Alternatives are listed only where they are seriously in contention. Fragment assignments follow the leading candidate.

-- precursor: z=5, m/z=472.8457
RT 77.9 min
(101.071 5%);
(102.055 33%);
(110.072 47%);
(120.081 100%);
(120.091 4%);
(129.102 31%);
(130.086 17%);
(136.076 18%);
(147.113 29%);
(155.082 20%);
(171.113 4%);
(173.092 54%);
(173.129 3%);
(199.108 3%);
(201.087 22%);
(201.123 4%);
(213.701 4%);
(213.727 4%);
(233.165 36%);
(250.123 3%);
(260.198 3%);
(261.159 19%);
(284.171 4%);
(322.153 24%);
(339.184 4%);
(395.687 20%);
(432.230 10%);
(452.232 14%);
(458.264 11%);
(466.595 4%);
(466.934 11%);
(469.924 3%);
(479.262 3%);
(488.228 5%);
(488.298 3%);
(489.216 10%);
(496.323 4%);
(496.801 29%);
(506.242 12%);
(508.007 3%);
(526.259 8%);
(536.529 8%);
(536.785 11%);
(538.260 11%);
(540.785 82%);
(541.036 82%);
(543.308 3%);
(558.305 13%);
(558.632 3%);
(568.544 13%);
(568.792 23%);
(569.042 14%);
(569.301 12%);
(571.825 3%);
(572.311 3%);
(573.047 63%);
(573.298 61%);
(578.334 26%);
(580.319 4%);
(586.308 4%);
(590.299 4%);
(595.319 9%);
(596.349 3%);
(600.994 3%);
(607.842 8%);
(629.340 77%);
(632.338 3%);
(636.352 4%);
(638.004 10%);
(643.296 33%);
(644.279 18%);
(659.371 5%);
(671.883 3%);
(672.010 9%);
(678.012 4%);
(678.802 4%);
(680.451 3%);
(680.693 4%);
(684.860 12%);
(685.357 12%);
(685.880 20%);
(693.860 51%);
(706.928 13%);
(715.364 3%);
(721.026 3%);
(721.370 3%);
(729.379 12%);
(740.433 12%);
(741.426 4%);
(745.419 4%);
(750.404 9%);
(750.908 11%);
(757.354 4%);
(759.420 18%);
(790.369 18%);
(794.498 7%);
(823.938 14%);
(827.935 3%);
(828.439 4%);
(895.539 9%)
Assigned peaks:
- 147.113: y1+
- 250.123: y2+
- 506.242: y4+
- 643.296: y5+
- 322.153: y5++
- 790.369: y6+
- 395.687: y6++
- 452.232: y7++
- 538.260: y9++
- 201.087: b2+
- 558.305: b9++
- 607.842: b10++
- 729.379: b13++
- 573.298: b15+++
- 129.102: y1-H2O+
- 130.086: y1-NH3+
- 488.228: y4-H2O+
- 489.216: y4-NH3+
- 173.092: a2+
- 101.071: imm Q
- 102.055: imm E
- 110.072: imm H
- 120.081: imm F
Possible identities:
  AEVRLQFRDVAGDIFHQQCK: 99%
Modifications: none | Molecular formula: C103H162N32O30S | Share of listed intensity explained: 38% | From protein: Glucose-6-phosphate 1-dehydrogenase X (G6pdx, Q00612) | Protein's organism: Mus musculus | Observed mass: 2359.192 Da | Order not shown by the fragments: A1-E2, V3-D9, G12-D13

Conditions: Organism of origin: Mus musculus. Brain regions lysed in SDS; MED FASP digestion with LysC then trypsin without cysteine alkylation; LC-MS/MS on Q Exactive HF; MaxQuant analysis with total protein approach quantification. Recorded for this sample: strain: C57BL/10J; extract: SDS lysate, MED FASP LysC and trypsin digest. Protease used: trypsin. The instrument in this experiment was Q Exactive HF; ions were fragmented by HCD.